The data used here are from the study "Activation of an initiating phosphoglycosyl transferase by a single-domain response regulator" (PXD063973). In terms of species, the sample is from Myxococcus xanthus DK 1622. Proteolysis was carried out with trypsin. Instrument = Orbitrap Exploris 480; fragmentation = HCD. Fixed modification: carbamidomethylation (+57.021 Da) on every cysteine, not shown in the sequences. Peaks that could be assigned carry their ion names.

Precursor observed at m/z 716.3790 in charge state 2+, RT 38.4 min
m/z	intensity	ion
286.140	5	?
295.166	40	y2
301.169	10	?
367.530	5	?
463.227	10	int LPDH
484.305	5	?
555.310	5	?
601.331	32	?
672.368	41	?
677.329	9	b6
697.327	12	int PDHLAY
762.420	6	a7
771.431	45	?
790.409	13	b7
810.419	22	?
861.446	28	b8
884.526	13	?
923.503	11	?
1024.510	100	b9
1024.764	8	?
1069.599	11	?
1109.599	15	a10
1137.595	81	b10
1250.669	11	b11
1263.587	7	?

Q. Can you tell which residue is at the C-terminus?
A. Tyrosine (Y)

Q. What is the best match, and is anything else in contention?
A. DVLPDHLAYILY (confidence 0.98)